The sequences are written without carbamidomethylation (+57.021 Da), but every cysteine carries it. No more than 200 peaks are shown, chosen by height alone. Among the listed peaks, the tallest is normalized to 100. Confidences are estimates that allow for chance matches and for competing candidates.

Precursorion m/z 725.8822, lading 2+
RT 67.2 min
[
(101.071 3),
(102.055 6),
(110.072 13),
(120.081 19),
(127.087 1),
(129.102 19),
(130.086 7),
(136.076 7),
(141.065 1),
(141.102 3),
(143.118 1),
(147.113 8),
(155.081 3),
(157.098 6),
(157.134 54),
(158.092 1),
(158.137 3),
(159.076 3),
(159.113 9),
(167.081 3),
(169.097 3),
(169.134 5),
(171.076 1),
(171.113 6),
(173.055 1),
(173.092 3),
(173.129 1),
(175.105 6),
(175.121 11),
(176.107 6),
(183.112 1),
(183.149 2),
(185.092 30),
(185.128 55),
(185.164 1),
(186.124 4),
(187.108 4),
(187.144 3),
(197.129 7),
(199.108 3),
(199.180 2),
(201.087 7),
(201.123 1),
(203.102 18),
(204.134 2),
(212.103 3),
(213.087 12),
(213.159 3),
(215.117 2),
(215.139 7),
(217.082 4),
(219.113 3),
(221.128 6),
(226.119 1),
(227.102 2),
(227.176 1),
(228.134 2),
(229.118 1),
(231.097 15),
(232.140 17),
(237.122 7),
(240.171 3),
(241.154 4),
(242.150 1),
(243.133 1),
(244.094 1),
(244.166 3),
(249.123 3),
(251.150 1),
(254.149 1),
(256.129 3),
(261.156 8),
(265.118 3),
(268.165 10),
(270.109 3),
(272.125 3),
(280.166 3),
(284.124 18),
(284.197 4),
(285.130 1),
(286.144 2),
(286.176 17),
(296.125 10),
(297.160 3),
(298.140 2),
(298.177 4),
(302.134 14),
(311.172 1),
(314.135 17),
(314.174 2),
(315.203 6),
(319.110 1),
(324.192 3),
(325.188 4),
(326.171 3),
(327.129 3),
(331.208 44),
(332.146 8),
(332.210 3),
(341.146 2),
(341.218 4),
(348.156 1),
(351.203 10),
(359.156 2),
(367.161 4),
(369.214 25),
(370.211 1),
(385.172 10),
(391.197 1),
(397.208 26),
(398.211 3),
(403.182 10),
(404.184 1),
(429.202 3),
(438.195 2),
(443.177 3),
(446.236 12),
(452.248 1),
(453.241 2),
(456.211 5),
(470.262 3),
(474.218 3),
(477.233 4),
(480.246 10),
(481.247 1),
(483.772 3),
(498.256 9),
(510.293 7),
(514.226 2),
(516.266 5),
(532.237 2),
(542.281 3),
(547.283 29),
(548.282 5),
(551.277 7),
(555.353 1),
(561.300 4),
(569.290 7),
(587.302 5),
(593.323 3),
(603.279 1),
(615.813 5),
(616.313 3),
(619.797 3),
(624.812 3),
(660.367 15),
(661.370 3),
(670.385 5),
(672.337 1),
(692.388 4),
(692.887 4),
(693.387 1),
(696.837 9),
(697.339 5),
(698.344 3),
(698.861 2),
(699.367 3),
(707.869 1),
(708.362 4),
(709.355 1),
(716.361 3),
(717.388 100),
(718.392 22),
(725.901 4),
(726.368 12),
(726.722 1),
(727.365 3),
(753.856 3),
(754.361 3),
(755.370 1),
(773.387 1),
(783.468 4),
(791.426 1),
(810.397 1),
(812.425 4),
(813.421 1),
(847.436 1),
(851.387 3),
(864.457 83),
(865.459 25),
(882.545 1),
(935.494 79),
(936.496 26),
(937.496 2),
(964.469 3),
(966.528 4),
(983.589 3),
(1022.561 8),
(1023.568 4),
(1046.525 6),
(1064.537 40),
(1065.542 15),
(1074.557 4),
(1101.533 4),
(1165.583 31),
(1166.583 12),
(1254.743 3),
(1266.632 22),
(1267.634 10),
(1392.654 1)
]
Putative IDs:
  ALTTEAFGLTDVGR (very high)
Modifications: none; Calculated mass: 1449.7464 Da; Intensity explained: 68%; Source protein: Protein phosphatase/cyclic nucleotide-binding domain protein (MXAN_4398, Q1D452); Residues the ladder does not order: A1-L2
Assigned peaks: {"102.055": "immonium E", "120.081": "immonium F", "129.102": "internal-VG-28", "143.118": "internal-GL-28", "157.098": "internal-VG", "157.134": "a2", "158.092": "y1-17", "158.137": "a2 iso1", "171.113": "internal-GL", "173.092": "internal-EA-28", "175.121": "y1", "185.092": "internal-TT-18", "185.128": "b2", "187.144": "internal-LT-28", "197.129": "internal-LT-18", "201.087": "internal-EA", "203.102": "internal-TT", "213.087": "internal-TE-18", "215.117": "y2-17", "215.139": "internal-LT", "217.082": "internal-TD", "219.113": "internal-AF", "231.097": "internal-TE", "232.140": "y2", "268.165": "b3-18", "272.125": "internal-DVG", "284.124": "internal-TEA-18", "285.130": "internal-TEA-18 iso1", "286.176": "b3", "302.134": "internal-TEA", "314.135": "internal-TTE-18", "331.208": "y3", "332.146": "internal-TTE", "332.210": "y3 iso1", "348.156": "internal-EAF", "369.214": "b4-18", "403.182": "internal-TTEA", "404.184": "internal-TTEA iso1", "446.236": "y4", "498.256": "b5-18", "516.266": "b5", "547.283": "y5", "548.282": "y5 iso1", "569.290": "b6-18", "587.302": "b6", "624.812": "y12-18^2", "660.367": "y6", "661.370": "y6 iso1", "716.361": "b7-18", "717.388": "y7", "718.392": "y7 iso1", "773.387": "b8-18", "847.436": "y8-17", "864.457": "y8", "865.459": "y8 iso1", "935.494": "y9", "936.496": "y9 iso1", "937.496": "y9 iso2", "1046.525": "y10-18", "1064.537": "y10", "1065.542": "y10 iso1", "1165.583": "y11", "1166.583": "y11 iso1", "1266.632": "y12", "1267.634": "y12 iso1"}

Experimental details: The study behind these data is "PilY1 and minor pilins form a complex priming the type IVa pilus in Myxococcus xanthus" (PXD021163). Species: Myxococcus xanthus DK 1622. The sample: strain: DK1622 derivative. Protease used: trypsin. Instrument for these spectra: Q Exactive.